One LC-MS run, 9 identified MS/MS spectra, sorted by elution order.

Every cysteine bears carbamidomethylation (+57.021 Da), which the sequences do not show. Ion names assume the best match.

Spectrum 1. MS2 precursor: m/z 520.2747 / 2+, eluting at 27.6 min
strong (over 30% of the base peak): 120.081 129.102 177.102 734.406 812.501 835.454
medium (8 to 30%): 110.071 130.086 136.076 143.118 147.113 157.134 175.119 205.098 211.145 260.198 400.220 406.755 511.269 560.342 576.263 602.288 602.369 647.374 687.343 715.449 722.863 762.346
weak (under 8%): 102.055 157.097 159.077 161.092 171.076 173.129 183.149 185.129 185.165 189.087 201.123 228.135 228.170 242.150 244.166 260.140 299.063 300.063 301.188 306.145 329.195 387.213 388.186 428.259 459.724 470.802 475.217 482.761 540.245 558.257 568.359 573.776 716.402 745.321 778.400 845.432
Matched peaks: 147.11 y1, 260.20 y2, 560.34 y5, 647.37 y6, 734.41 y7, 835.45 y8, 205.10 b2, 306.15 b3, 129.10 y1-H2O, 130.09 y1-NH3, 716.40 y7-H2O, 482.76 y9-H2O^2, 762.35 b8-H2O, 177.10 a2, 511.27 parent-H2O^2, 388.19 SSNV internal, 120.08 imm(F)
Matches: {"GFTSSSNVIK": "firm"}
Precursor error: +0.3 ppm
Intensity explained: 50%
Bonds covered: 6 of 9
Order taken from the database: G1-F2, S6-V8

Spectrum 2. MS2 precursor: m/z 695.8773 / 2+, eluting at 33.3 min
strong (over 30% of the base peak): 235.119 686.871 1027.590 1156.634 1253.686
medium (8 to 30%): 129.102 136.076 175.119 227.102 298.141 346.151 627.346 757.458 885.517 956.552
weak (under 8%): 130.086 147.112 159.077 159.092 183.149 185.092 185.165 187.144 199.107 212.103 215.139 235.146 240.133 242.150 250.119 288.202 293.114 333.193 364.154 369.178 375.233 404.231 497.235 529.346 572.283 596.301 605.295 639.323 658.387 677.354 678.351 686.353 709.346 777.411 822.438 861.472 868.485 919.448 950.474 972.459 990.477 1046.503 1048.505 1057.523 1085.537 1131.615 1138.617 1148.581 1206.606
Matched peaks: 175.12 y1, 288.20 y2, 529.35 y4, 658.39 y5, 757.46 y6, 885.52 y7, 956.55 y8, 1027.59 y9, 1156.63 y10, 1253.69 y11, 627.35 y11^2, 235.12 b2, 868.49 y7-NH3, 1138.62 y10-H2O, 346.15 b3-H2O, 972.46 b9-H2O, 1085.54 b10-H2O, 686.87 parent-H2O^2, 199.11 PE-CO internal, 227.10 PE internal, 298.14 PEA internal, 369.18 PEAA internal, 497.24 PEAAQ internal, 596.30 PEAAQV internal
Matches: {"HPEAAQVEQIIR": "firm"}
Precursor error: +2.6 ppm
Intensity explained: 73%
Bonds covered: 10 of 11
Order taken from the database: Q9-I10
Probably co-isolated: LAGAQQIHSFYR (2+), giving 242.15 b3, 572.28 y4, 709.35 y5, 1206.61 y10

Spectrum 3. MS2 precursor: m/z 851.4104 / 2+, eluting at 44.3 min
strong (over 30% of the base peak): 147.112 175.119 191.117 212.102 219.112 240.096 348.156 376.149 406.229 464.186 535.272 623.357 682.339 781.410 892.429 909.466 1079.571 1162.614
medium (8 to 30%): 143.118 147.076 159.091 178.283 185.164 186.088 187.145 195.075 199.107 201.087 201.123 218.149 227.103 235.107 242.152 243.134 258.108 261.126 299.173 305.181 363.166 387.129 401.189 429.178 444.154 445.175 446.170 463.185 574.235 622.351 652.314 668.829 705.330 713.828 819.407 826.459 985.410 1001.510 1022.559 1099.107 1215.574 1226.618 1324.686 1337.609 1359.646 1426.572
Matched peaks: 147.11 y1, 218.15 y2, 305.18 y3, 406.23 y4, 535.27 y5, 682.34 y6, 781.41 y7, 909.47 y8, 1022.56 y9, 1079.57 y10, 219.11 b2, 348.16 b3, 201.12 y2-NH3, 1162.61 y11-CH4SO, 668.83 y12-H2O^2, 191.12 a2, 819.41 parent-CH4SO^2, 201.09 AE internal, 240.10 EQ-H2O internal, 258.11 EQ internal, 299.17 GIQ internal
Matches: {"FAEQM(ox)GIQVFETSAK": "firm"}
Precursor error: -1.0 ppm
Intensity explained: 49%
Bonds covered: 12 of 14
Order taken from the database: F1-A2, Q4-M5

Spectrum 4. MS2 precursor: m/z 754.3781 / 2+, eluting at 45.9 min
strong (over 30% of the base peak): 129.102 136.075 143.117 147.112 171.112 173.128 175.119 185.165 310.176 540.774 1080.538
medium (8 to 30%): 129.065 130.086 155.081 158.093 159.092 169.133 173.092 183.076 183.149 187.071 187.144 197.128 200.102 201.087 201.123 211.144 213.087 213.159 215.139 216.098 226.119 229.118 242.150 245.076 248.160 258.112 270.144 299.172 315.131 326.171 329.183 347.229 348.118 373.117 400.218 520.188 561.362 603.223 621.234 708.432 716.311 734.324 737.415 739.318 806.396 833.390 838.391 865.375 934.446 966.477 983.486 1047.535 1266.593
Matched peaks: 147.11 y1, 248.16 y2, 347.23 y3, 561.36 y5, 708.43 y6, 983.49 y8, 1080.54 y9, 540.77 y9^2, 1266.59 y11, 171.11 b2, 242.15 b3, 299.17 b4, 129.10 y1-H2O, 130.09 y1-NH3, 143.12 a2, 373.12 PCD internal, 520.19 PCDF internal, 621.23 PCDFT internal
Matches: {"GIAGEPCDFTIVTK": "firm"}
Precursor error: +1.9 ppm
Intensity explained: 41%
Bonds covered: 10 of 13
Order taken from the database: G1-I2, C7-D8, T10-I11

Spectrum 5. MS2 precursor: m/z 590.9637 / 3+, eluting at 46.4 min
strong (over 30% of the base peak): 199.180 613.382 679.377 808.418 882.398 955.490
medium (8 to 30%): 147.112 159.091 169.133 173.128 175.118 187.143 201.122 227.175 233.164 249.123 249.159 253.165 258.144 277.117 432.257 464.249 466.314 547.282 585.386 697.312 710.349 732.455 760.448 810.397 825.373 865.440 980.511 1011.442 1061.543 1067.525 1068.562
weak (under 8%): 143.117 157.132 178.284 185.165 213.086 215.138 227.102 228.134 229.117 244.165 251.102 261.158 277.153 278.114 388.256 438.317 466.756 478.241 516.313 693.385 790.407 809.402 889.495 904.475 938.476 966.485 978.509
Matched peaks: 175.12 y1, 432.26 y4, 547.28 y5, 710.35 y6, 825.37 y7, 882.40 y8, 1011.44 y9, 466.31 b4, 613.38 b5, 760.45 b6, 889.50 b7, 1061.54 b9, 253.17 b2-NH3, 438.32 a4, 585.39 a5, 732.46 a6, 258.14 GSI internal
Matches: {"IRPVFFEGDYDGSIR": "firm"}
Precursor error: -2.5 ppm
Intensity explained: 31%
Bonds covered: 9 of 14
Order taken from the database: I1-V4, G12-I14

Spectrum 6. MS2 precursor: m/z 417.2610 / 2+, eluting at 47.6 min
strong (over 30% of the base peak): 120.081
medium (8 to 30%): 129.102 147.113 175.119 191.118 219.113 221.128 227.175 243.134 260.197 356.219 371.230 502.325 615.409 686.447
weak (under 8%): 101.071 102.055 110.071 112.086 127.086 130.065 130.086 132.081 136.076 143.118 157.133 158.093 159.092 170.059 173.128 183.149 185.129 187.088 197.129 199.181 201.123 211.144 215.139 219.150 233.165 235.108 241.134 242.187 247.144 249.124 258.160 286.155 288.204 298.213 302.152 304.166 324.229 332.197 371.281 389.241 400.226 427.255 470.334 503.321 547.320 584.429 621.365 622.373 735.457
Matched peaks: 147.11 y1, 260.20 y2, 389.24 y3, 502.33 y4, 615.41 y5, 686.45 y6, 219.11 b2, 332.20 b3, 129.10 y1-H2O, 130.09 y1-NH3, 242.19 y2-H2O, 371.23 y3-H2O, 191.12 a2, 157.13 AL-CO internal, 185.13 AL internal, 199.18 LL-CO internal, 215.14 LE-CO internal, 227.18 LL internal, 243.13 LE internal, 298.21 ALL internal, 356.22 LLE internal, 427.26 ALLE internal, 102.06 imm(E), 120.08 imm(F)
Matches: {"FALLEIK": "firm"}
Precursor error: +1.9 ppm
Intensity explained: 71%
Bonds covered: 6 of 6
Order taken from the database: none

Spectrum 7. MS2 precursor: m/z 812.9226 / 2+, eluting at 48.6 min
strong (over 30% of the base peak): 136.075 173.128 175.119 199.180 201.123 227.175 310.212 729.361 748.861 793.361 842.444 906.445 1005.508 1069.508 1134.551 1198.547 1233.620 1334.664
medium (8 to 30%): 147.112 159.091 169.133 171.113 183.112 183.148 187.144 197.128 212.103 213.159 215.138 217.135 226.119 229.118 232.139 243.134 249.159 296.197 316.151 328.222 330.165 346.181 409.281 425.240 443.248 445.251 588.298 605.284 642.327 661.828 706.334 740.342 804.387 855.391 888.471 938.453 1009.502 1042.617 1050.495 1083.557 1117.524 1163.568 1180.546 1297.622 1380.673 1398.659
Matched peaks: 175.12 y1, 232.14 y2, 346.18 y3, 445.25 y4, 706.33 y6, 793.36 y7, 906.45 y8, 1069.51 y9, 1198.55 y10, 1297.62 y11, 1398.66 y12, 227.18 b2, 328.22 b3, 642.33 y6-CH4SO, 729.36 y7-CH4SO, 842.44 y8-CH4SO, 1005.51 y9-CH4SO, 1134.55 y10-CH4SO, 1180.55 y10-H2O, 1233.62 y11-CH4SO, 1334.66 y12-CH4SO, 310.21 b3-H2O, 409.28 b4-H2O, 1163.57 b10-NH3, 199.18 a2, 330.17 TVE internal, 443.25 LTVE internal, 136.08 imm(Y)
Matches: {"LLTVEYLSNM(ox)VNGR": "firm"}
Precursor error: +1.0 ppm
Intensity explained: 65%
Bonds covered: 11 of 13
Order taken from the database: N9-M10

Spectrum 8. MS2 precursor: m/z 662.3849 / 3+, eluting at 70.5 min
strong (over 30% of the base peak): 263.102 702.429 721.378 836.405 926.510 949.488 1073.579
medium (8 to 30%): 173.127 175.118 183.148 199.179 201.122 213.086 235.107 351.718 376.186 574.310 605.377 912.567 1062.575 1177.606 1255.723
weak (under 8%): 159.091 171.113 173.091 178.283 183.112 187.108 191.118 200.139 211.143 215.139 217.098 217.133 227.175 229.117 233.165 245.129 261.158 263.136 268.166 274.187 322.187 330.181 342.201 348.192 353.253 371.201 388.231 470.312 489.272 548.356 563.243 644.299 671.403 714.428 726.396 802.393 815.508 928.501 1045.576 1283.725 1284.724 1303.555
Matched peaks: 175.12 y1, 322.19 y2, 548.36 y4, 605.38 y5, 702.43 y6, 351.72 y6^2, 815.51 y7, 912.57 y8, 201.12 b2, 470.31 b4, 714.43 b6, 926.51 b8, 1073.58 b9, 1283.73 b11, 183.11 b2-H2O, 173.13 a2, 1045.58 a9, 1255.72 a11, 268.17 IPG internal, 1284.72 b11+i
Matches: {"SLIRPFPDFPIPGIIFR": "firm"}
Precursor error: +1.5 ppm
Intensity explained: 43%
Bonds covered: 11 of 16
Order taken from the database: S1-L2, I3-R4, P5-F6, P7-D8

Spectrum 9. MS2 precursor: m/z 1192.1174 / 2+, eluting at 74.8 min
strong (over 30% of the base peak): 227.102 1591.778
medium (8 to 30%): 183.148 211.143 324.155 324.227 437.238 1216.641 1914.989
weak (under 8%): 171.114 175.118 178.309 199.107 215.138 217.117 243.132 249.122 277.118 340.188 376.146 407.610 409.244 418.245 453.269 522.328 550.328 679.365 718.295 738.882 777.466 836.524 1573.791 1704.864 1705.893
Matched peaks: 175.12 y1, 418.25 y4, 777.47 y7, 1216.64 y10, 1591.78 y13, 1704.86 y14, 1914.99 y16, 243.13 b2, 340.19 b3, 679.37 b6, 1573.79 y13-H2O, 215.14 a2, 183.15 LP-CO internal, 199.11 PE-CO internal, 211.14 LP internal, 227.10 PE internal, 249.12 FE-CO internal, 277.12 FE internal, 324.16 PEP internal, 324.23 PLI internal, 437.24 LPEP internal, 453.27 EPLI internal, 550.33 PEPLI internal
Matches: {"ELPEPLIPYDYFEVFLTAAR": "good"}
Precursor error: +2.3 ppm
Intensity explained: 86%
Bonds covered: 9 of 19
Order taken from the database: E1-L2, P5-L6, P8-D10, Y11-E13, V14-L16, T17-A19

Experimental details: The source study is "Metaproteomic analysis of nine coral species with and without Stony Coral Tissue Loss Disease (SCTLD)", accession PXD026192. Coral skeleton with tissue was lysed in 5% SDS by brushing and tip sonication, then reduced (DTT), alkylated (CAA) and trypsin-digested on micro S-traps; label-free bottom-up LC-MS/MS on an Orbitrap Fusion Lumos. Conditions of this sample: organism: Meandrina meandrites; material: coral nubbin (tissue with skeleton). Enzyme used for proteolysis: trypsin. Spectra from Orbitrap Fusion Lumos.